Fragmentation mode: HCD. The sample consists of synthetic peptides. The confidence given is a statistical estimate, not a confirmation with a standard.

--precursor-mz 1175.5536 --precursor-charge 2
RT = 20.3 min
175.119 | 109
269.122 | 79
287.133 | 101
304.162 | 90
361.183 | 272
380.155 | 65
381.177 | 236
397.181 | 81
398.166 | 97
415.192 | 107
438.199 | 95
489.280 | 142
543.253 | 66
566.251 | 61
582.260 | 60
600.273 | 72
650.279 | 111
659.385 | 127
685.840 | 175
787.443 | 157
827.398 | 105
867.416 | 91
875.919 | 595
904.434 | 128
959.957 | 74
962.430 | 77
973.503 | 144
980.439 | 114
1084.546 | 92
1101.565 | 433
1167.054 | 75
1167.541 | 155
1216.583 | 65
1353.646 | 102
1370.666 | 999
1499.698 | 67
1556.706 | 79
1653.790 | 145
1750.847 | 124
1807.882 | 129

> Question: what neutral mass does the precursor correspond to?
Evaluating 2 × (m/z − 1.00728) gives 2349.093 Da.

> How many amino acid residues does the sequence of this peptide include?
24 residues long.

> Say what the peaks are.
175.12 y1, 304.16 y2, 361.18 y3, 489.28 y4, 659.39 y6, 787.44 y7, 973.50 y9, 1101.57 y10, 1216.58 y11, 1370.67 y13, 685.84 y13++, 1499.70 y14, 1556.71 y15, 1653.79 y16, 827.40 y16++, 1750.85 y17, 875.92 y17++, 1807.88 y18, 904.43 y18++, 287.13 b4, 415.19 b5, 543.25 b6, 600.27 b7, 980.44 b11, 1084.55 y10-NH3, 1353.65 y13-NH3, 867.42 y17-NH3++, 959.96 y19-NH3++, 269.12 b4-H2O, 397.18 b5-H2O, 398.17 b5-NH3, 582.26 b7-H2O, 962.43 b11-H2O, 1167.05 precursor-NH3++, 381.18 int(PPGE), 438.20 int(PGEPG)

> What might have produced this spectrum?
* GATGQQGPPGEPGDQGEQGLKGER 0.99

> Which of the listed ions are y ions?
y1, y2, y3, y4, y6, y7, y9, y10, y11, y13, y14, y15, y16, y17 and y18.

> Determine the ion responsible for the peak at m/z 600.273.
m/z 600.273, ion b7, the first 7 residues (GATGQQG), charge 1+.